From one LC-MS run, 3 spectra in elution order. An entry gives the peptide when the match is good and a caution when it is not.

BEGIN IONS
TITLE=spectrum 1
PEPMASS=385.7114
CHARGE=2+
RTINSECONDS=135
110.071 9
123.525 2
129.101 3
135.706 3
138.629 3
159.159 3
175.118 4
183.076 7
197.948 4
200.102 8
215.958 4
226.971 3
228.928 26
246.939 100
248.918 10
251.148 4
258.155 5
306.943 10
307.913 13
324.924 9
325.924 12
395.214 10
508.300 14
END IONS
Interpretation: none found

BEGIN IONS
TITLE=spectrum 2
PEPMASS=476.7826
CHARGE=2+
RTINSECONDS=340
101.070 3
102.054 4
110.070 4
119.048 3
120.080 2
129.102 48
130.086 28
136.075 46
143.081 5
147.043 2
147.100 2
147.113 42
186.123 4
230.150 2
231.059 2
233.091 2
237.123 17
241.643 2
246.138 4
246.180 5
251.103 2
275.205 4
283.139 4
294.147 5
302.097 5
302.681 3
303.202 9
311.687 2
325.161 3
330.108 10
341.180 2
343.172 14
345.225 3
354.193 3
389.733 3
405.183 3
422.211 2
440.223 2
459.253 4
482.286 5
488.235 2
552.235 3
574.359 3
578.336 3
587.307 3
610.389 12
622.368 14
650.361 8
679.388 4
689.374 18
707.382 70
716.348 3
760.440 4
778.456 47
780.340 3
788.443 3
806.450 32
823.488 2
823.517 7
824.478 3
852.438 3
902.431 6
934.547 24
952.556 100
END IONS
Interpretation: RGEPPLGVK - very low or RGPEPLGVK - very low
Peak labels, assuming the first: {"102.054": "imm. E", "129.102": "y1-H2O", "130.086": "y1-NH3", "147.113": "y1", "246.180": "y2", "303.202": "y3", "325.161": "b3-H2O", "343.172": "b3", "354.193": "b7 2+", "422.211": "b4-H2O", "440.223": "b4", "610.389": "y6", "622.368": "a6", "650.361": "b6", "679.388": "a7", "689.374": "b7-H2O", "707.382": "b7", "778.456": "a8", "788.443": "b8-H2O", "806.450": "b8", "952.556": "p"}

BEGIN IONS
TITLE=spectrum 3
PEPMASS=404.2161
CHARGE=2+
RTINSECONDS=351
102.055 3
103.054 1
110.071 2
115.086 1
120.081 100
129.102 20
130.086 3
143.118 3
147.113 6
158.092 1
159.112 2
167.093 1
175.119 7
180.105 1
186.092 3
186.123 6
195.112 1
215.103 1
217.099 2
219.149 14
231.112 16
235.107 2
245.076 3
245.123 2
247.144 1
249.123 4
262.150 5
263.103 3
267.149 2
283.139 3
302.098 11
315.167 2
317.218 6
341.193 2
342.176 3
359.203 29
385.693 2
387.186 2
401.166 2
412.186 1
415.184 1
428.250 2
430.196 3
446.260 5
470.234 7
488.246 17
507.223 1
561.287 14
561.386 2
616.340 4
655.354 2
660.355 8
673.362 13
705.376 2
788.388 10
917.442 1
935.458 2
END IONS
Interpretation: FVDEGIK - low or FVDEGLK - very low
Peak labels, assuming the first: {"102.055": "imm. E", "120.081": "imm. F", "129.102": "y1-H2O", "130.086": "y1-NH3", "147.113": "y1", "215.103": "int(VD)", "219.149": "a2", "245.076": "int(DE)", "247.144": "b2", "302.098": "int(DEG)", "317.218": "y3", "401.166": "int(VDEG)", "415.184": "int(DEGI)", "428.250": "y4-H2O", "446.260": "y4", "561.287": "y5", "660.355": "y6"}

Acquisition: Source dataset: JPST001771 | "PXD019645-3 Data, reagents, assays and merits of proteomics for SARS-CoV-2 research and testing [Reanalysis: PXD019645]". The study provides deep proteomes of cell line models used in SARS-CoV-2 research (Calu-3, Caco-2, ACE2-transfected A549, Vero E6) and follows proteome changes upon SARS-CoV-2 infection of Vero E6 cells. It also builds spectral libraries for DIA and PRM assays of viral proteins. The sample: material: cells. The proteins were cleaved with trypsin. Acquisition instrument: Orbitrap Fusion Lumos.